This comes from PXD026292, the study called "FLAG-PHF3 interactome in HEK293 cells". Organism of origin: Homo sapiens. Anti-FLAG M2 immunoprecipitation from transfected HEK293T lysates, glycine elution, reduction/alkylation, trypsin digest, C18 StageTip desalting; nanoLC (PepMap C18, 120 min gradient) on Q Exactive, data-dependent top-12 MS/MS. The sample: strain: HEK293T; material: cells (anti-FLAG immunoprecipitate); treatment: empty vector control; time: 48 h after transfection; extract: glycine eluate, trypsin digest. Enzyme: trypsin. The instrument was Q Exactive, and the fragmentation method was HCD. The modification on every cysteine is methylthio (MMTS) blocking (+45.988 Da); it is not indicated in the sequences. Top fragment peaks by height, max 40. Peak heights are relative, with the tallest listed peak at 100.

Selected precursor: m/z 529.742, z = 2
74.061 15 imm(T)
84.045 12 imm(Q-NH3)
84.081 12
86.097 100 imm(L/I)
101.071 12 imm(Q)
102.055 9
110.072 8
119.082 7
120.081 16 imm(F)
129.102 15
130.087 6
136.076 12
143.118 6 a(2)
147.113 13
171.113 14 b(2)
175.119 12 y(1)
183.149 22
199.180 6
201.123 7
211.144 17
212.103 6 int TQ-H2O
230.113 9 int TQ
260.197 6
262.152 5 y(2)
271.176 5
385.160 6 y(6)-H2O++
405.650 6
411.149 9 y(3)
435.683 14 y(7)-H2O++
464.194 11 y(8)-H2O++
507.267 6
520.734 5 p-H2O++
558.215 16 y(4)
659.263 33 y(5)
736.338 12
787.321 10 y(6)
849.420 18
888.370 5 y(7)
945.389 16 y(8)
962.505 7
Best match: LGTQTFCSR
Assignment confidence: 99%
Close rivals: none found
Formula: C43H71N13O14S2
Share of listed intensity explained: 63%
Organism: Homo sapiens